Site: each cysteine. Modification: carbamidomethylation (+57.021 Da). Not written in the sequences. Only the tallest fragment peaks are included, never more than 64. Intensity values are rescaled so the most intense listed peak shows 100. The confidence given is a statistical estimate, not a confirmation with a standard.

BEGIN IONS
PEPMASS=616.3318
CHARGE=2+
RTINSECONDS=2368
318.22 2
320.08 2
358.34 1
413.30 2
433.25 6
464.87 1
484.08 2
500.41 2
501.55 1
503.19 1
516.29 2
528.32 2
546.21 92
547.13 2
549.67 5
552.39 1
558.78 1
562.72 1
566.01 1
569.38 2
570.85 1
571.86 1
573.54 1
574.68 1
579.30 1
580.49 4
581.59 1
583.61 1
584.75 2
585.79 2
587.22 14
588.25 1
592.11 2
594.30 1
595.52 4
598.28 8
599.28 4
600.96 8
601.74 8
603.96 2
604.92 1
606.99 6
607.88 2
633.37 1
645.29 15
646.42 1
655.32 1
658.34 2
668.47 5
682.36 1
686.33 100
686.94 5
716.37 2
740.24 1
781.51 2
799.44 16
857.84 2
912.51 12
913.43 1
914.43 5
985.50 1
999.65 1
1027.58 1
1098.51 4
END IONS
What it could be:
  GIFPTAVIIDAD, probability 99%
Modified residues: none
Precursor error: -0.5 ppm
Matched intensity: 72%
Bond coverage: 6 of 11
Organism: Mycobacterium tuberculosis
Stretches of unproven order: G1-F3, P4-A6, D10-A11
Marked peaks: 320.08 -> y3, 433.25 -> y4, 528.32 -> y5-H2O, 546.21 -> y5, 547.13 -> y5 M+1, 587.22 -> b6, 588.25 -> b6 M+1, 645.29 -> y6, 646.42 -> y6 M+1, 658.34 -> a7, 668.47 -> b7-H2O, 686.33 -> b7, 799.44 -> b8, 912.51 -> b9, 913.43 -> b9 M+1, 914.43 -> y9, 1098.51 -> b11

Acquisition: Species sampled: Mycobacterium tuberculosis variant bovis BCG. The sample: strain: BCG; material: membrane vesicles; extract: SDS-PAGE in-gel tryptic digest. The peptides result from digestion with trypsin. Recorded on LTQ Orbitrap Velos Pro. Fragments were measured at unit resolution, so match them within 0.5 m/z.